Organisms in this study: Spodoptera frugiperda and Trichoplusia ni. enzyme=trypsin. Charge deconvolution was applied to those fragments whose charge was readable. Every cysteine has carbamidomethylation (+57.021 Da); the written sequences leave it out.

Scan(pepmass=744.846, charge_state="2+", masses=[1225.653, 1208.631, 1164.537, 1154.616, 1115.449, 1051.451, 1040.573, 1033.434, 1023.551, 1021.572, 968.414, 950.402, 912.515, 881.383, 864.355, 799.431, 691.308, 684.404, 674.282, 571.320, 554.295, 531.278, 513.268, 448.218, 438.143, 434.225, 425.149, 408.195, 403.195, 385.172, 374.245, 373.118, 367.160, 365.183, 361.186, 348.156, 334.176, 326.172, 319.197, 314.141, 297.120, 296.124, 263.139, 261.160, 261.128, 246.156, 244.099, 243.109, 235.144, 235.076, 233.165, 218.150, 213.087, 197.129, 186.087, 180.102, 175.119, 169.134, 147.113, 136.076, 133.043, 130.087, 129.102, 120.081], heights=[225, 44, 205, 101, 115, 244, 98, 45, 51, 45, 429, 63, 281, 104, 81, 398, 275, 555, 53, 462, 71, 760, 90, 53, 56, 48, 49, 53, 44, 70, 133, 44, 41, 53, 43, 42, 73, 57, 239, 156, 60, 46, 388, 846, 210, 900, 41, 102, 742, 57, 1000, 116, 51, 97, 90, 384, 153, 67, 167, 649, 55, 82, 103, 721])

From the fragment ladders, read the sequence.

From precursor m/z 744.846 and charge 2+, the neutral mass comes to 1487.677 Da.

We read the y series from the C-terminus, starting from water plus a proton (19.018):
y1 147.113: +128.095 = K
y2 218.150: +71.037 = A
y3 319.197: +101.047 = T
y4 434.225: +115.028 = D
y5 531.278: +97.053 = P
y6 691.308: +160.030 = C(+57.02)
y7 881.383: +190.075 = W(+3.99)
y8 968.414: +87.031 = S
y9 1115.449: +147.035 = M(+15.99)
From: last y ion; to: whole peptide (MH+); difference: 373.24 = a stretch that the mass alone does not identify

b series from the N-terminal end, starting value H+ (1.007):
b2 261.160: +260.153 = a gap that could be F + L/I
b3 374.245: +113.085 = L/I

That gives [260.153]LM(ox)SW(kyn)CPDTAK; these steps do not settle the rest. I and L are not distinguished.

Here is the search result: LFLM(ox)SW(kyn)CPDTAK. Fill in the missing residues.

260.153 Da is LF, whose residues add up to 260.152.
Peptide mass: 1487.679 Da (calculated).

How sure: probable, 90%
Annotated peaks: 147.113 -> y1, 218.150 -> y2, 319.197 -> y3, 434.225 -> y4, 531.278 -> y5, 691.308 -> y6, 881.383 -> y7, 968.414 -> y8, 1115.449 -> y9, 261.160 -> b2, 374.245 -> b3, 129.102 -> y1-H2O, 130.087 -> y1-NH3, 513.268 -> y5-H2O, 674.282 -> y6-NH3, 864.355 -> y7-NH3, 950.402 -> y8-H2O, 1051.451 -> y9-CH4SO, 1164.537 -> y10-CH4SO, 233.165 -> a2, 213.087 -> internal-PD, 235.076 -> internal-M(ox)S, 261.128 -> internal-LM(ox), 373.118 -> internal-CPD, 385.172 -> internal-PDTA, 408.195 -> internal-FLM(ox), 425.149 -> internal-M(ox)SW(kyn), 438.143 -> internal-SW(kyn)C, 120.081 -> F immonium, 133.043 -> C(cam) immonium